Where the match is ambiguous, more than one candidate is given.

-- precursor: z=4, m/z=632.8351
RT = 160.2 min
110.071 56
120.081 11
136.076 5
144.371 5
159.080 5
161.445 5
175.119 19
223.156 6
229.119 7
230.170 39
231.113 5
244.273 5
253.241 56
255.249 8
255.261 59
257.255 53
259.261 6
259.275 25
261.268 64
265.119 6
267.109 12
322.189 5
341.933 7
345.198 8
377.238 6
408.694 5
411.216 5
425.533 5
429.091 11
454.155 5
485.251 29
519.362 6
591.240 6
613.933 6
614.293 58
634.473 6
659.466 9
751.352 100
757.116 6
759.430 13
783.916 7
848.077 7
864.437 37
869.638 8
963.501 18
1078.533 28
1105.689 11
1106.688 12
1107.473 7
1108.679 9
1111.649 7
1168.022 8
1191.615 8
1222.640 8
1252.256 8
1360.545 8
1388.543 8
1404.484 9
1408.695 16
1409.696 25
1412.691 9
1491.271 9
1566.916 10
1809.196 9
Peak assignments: 110.071 is imm(H); 120.081 is imm(F); 136.076 is imm(Y); 175.119 is y1; 230.170 is intact tag; 322.189 is y2; 345.198 is b1; 485.251 is y3; 614.293 is y4; 751.352 is y5; 864.437 is y6; 963.501 is y7; 1078.533 is y8; 1191.615 is y9
First choice: (+229.16)-DYGK(+229.16)ESQALDVLHEYFR (99%)
Formula: C109[13C]8H176N26[15N]2O34 | Error: +0.0 ppm | Share of listed intensity explained: 41% | Cleavages seen: 10 of 16 | Organism: Mytilus galloprovincialis | Observed mass: 2527.311 Da

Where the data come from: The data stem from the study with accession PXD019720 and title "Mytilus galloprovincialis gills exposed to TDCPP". organism=Mytilus galloprovincialis. Conditions of this sample: run type: fraction series; material: gills; mixed conditions: control, solvent control (acetone) and TDCPP 10 µg/L at 7 and 28 days; extract: high pH reversed-phase peptide fraction; fraction: fraction 7. Protease used: trypsin. Acquisition was done on LTQ Orbitrap Elite.